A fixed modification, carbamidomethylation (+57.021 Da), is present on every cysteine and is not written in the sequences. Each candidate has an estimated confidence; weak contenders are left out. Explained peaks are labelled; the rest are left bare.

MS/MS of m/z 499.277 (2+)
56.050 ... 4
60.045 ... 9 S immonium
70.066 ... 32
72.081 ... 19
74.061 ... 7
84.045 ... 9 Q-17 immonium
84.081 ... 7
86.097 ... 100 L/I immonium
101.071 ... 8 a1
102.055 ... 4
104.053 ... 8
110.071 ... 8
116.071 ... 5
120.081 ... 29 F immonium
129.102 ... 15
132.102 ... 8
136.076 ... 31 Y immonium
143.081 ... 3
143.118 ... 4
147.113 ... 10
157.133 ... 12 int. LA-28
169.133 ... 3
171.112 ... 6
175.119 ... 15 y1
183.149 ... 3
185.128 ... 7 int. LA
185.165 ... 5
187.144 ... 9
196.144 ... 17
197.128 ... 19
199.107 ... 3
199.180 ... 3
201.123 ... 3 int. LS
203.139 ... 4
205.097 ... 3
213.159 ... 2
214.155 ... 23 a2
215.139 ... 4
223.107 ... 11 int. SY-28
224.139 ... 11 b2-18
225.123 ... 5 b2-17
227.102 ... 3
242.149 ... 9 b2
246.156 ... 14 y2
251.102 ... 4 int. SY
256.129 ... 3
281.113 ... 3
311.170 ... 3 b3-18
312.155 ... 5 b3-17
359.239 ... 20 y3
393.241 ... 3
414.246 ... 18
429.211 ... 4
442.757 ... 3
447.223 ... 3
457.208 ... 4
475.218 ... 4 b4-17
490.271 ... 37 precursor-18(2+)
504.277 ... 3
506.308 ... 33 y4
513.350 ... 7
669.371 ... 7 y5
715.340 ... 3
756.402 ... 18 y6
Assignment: QLSYFLAR (very strong, 99%)
Calculated mass: 996.5393 Da
From protein: 26S proteasome regulatory subunit RPN1 (CNAG_07863, J9W0R4)
Location: 310-317
Organism: Cryptococcus neoformans
Neutral mass: 996.539 Da
Order not shown by the fragments: Q1-L2

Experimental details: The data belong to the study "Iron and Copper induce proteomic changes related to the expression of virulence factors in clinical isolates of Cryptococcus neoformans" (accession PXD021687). The sample analysed here came from Cryptococcus neoformans VNI. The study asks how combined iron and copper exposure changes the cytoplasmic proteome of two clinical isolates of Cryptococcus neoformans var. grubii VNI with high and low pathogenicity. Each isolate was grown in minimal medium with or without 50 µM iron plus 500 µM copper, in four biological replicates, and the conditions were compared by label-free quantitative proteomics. Conditions of this sample: strain: clinical isolate 2807 (VNI); material: cytoplasmic protein extract of yeast cells; medium: minimal medium. enzyme=trypsin. The instrument was Q Exactive HF.